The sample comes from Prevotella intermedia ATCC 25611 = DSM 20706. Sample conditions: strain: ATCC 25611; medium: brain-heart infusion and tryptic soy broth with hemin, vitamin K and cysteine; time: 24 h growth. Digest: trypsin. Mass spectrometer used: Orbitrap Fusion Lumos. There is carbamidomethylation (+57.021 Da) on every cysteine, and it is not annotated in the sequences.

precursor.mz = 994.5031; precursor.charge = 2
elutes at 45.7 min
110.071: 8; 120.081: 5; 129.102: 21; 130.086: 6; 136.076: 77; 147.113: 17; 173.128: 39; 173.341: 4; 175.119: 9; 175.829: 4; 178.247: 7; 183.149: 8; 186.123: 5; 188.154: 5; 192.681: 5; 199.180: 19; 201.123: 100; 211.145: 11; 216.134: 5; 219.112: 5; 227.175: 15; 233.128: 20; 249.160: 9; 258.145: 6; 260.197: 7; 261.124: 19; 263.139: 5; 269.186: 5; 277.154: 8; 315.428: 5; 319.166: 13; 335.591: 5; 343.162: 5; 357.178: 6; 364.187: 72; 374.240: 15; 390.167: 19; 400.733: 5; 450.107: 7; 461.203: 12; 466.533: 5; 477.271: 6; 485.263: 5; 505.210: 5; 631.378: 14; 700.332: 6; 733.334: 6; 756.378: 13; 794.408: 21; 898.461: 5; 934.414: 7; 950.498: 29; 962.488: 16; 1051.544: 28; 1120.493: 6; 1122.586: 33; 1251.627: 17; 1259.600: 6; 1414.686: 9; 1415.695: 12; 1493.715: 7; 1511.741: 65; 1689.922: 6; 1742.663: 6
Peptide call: TVYLPYEATGVM(diox)GSIGGIK
Match probability: 0.90
Modified residues: dioxidation on M12
Elemental formula: C89H142N20O29S
Mass error: -2.8 ppm
Share of listed intensity explained: 75%
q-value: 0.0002
Matched peaks: {"129.102": "y(1)-H2O", "130.086": "y(1)-NH3", "136.076": "immonium Y", "147.113": "y(1)", "173.128": "a(2)", "183.149": "int(LP-CO)", "201.123": "b(2)", "211.145": "int(LP)", "233.128": "int(PY-CO)", "249.160": "int(YL-CO)", "258.145": "int(TGV)", "260.197": "y(2)", "261.124": "int(PY)", "263.139": "int(VY)", "277.154": "int(YL)", "364.187": "b(3)", "374.240": "y(4)", "390.167": "int(PYE)", "461.203": "int(PYEA)", "477.271": "b(4)", "631.378": "y(7)", "756.378": "y(15)^2+", "794.408": "y(8)", "950.498": "y(10)", "1051.544": "y(11)", "1122.586": "y(12)", "1251.627": "y(13)", "1414.686": "y(14)", "1415.695": "y(14) iso1", "1511.741": "y(15)"}